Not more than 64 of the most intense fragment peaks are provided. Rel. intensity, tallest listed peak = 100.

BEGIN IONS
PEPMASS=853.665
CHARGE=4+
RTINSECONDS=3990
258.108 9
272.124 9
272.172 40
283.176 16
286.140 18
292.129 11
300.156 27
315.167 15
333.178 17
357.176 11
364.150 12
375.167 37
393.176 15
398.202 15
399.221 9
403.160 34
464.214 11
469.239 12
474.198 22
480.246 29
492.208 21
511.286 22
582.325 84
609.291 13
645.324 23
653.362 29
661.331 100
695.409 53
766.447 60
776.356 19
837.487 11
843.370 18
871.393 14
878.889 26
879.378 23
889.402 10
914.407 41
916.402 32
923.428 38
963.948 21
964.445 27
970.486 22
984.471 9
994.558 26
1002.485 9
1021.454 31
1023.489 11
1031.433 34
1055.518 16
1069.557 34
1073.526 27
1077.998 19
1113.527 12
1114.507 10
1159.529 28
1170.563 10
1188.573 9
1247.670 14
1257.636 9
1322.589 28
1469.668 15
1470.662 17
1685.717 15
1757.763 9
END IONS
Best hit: EAGYAPGKDIALALDVAASEFYKDGSYEFEGK (99%)
Mods: none
Cleavages seen: 20 of 31
From protein: Enolase (eno, A0ABY6I711)
Location: 230-261
Species: Streptomyces peucetius
Order not fixed by the main ion series: E1-G3, Y4-A5, P6-D9, S19-E20, G25-Y27, E30-K32
Ions assigned: 333.178 is y3; 480.246 is y4; 609.291 is y5; 916.402 is y8; 1031.433 is y9; 1159.529 is y10; 1322.589 is y11; 1469.668 is y12; 1685.717 is y14; 843.370 is y14^2; 878.889 is y15^2; 914.407 is y16^2; 963.948 is y17^2; 1021.454 is y18^2; 1077.998 is y19^2; 1113.527 is y20^2; 258.108 is b3; 492.208 is b5; 889.402 is b9; 1002.485 is b10; 1073.526 is b11; 1257.636 is b13; 315.167 is y3-18; 403.160 is b4-18; 474.198 is b5-18; 871.393 is b9-18; 984.471 is b10-18; 1055.518 is b11-18; 464.214 is a5; 283.176 is internal PGK; 286.140 is internal DVA; 292.129 is internal AGY; 300.156 is internal DIA; 357.176 is internal DVAA; 364.150 is internal SEF; 398.202 is internal PGKD; 399.221 is internal ALDV; 511.286 is internal PGKDI; 582.325 is internal PGKDIA; 964.445 is y17^2 isotope; 1470.662 is y12 isotope

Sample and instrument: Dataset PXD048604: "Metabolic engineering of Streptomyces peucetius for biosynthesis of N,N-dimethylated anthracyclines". Origin (species): Streptomyces peucetius subsp. caesius. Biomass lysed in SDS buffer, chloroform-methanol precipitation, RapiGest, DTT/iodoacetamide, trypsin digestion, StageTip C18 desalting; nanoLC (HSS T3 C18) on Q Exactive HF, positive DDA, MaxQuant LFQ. The peptides result from digestion with trypsin. MS2 spectra: HCD, acquired on Q Exactive HF.